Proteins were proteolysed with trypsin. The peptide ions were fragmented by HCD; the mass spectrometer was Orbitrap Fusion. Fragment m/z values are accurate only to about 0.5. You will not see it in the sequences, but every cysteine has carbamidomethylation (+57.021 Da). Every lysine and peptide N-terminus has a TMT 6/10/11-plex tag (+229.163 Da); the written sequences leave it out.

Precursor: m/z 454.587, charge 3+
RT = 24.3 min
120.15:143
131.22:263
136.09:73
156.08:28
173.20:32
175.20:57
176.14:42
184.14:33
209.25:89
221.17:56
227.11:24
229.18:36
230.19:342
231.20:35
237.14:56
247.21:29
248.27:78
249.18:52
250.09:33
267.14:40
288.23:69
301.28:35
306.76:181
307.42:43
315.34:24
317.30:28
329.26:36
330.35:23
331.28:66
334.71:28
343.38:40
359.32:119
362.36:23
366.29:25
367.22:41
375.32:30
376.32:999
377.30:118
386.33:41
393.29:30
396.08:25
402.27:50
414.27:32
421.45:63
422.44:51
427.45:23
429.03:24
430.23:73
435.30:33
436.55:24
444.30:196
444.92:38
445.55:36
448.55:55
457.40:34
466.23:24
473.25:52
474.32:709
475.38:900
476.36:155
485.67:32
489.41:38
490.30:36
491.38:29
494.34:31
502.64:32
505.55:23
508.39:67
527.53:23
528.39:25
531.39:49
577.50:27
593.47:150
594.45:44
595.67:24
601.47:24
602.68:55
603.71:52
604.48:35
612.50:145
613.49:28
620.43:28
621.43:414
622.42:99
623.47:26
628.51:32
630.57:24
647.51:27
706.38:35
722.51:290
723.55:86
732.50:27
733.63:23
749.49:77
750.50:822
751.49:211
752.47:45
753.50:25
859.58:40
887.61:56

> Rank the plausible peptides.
{"EDFEHVK": "99%"}

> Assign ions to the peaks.
120.15 = immonium F, 306.76 = y3++, 331.28 = a1+, 359.32 = b1+, 376.32 = y1+, 377.30 = y1+ isotope, 444.30 = b5++, 474.32 = b2+, 475.38 = y2+, 476.36 = y2+ isotope, 593.47 = a3+, 612.50 = y3+, 613.49 = y3+ isotope, 621.43 = b3+, 622.42 = b3+ isotope, 750.50 = b4+, 751.49 = b4+ isotope

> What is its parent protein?
Cadherin-1 (CDH1, P12830), residues 551 to 557.